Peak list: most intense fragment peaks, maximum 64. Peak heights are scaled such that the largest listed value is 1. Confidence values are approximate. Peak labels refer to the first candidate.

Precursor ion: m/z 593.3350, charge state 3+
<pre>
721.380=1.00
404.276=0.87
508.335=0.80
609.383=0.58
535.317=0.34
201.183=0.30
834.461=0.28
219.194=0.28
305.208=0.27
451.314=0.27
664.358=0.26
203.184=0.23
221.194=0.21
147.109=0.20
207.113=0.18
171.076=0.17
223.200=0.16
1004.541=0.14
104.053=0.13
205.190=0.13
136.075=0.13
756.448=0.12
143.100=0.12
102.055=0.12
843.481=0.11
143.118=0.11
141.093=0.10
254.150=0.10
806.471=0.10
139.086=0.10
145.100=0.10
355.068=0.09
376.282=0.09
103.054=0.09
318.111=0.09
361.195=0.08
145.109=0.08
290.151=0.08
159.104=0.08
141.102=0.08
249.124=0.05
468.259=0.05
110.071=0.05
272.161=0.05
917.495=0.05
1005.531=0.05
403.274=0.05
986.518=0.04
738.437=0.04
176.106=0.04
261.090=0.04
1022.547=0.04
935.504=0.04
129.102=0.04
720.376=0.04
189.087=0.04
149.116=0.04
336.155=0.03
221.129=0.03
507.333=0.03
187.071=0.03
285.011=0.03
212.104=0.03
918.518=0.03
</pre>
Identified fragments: imm E (102.055), imm M (104.053), int(TS-18) (171.076), int(EG) (187.071), int(TS) (189.087), int(FT) (249.124), int(ME) (261.090), tag ion (305.208), int(MEG) (318.111), int(TSF) (336.155), a1 (376.282), b1 (404.276), y1 (451.314), y2 (508.335), b2 (535.317), y3 (609.383), b3 (664.358), b4 (721.380), y4-18 (738.437), y4 (756.448), a5 (806.471), b5 (834.461), y5 (843.481), b6-18 (917.495), b6 (935.504), b7 (1022.547)
Peptide call: [+304.2054]-VMEGITSFTGK[+304.2054] (confidence 99%)
Modified residues: an iTRAQ 8-plex tag on the N-terminus and an iTRAQ 8-plex tag on K11
Monoisotopic mass: 1776.9905 Da
Share of listed intensity explained: 61%
Backbone bonds with an ion: 10 of 10
Protein match: Uncharacterized protein (PCOR1329_LOCUS76296, A0ABN9XFL0)
Position in protein: 175-185

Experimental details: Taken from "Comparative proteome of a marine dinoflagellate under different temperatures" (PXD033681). Sample species: Prorocentrum donghaiense. Recorded for this sample: material: cells; medium: K medium in filtered seawater (30 psu); itraq mix: 19, 22, 25 and 28 °C, two biological replicates each. The proteins were cleaved with trypsin. Fragment spectra were generated by HCD and measured on Q Exactive.